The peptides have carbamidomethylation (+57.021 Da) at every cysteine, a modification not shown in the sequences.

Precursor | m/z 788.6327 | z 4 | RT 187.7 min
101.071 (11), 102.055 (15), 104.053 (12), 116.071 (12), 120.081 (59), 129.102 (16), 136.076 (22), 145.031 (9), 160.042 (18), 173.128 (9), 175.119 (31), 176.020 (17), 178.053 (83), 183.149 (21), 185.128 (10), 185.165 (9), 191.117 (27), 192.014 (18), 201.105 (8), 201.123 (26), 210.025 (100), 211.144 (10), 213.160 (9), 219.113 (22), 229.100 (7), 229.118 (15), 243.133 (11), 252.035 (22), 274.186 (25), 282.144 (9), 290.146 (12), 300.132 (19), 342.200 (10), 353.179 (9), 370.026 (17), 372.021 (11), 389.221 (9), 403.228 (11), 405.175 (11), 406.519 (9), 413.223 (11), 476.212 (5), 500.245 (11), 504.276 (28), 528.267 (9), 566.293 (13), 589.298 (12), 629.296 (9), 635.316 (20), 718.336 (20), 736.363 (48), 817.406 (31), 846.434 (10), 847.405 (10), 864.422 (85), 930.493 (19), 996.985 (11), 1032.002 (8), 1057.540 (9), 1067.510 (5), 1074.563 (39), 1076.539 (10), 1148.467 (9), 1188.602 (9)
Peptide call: AFADALEVIPM[Oxidation]ALSENSGMNPIQTMTEVR - 0.50 / AFADALEVIPMALSENSGM[Oxidation]NPIQTMTEVR - 0.45
Positional isomers that this scan does not fully resolve.
Matched peaks (top candidate):
y1 +R 175.119
y2 +V 274.186
y3 +E 403.228
y4 +T 504.276
y5 +M 635.316
y6 +T 736.363
y7 +Q 864.422
y9 +PI 1074.563
y10 +N 1188.602
b2 +AF 219.113
b3 +A 290.146
b4 +D 405.175
b5 +A 476.212
b6 +L 589.298
b7 +E 718.336
b8 +V 817.406
b9 +I 930.493
y7-NH3 847.405
y9-NH3 1057.540
b2-H2O 201.105
a2 191.117
int(LS-CO) 173.128
int(IP-CO) 183.149
int(AL) 185.128
int(VI-CO) 185.165
int(LS) 201.123
int(IP) 211.144
int(VI) 213.160
int(EV) 229.118
int(LE) 243.133
int(LEV) 342.200
imm(Q) 101.071
imm(E) 102.055
imm(M) 104.053
imm(F) 120.081

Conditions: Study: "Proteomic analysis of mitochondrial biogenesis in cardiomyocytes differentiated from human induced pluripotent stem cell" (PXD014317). The study covers Homo sapiens and Mus musculus. The sample: material: heart; time: neonatal (postnatal day 1); extract: mitochondria-enriched protein extract. Protease for the digest: trypsin. Data acquired on Q Exactive.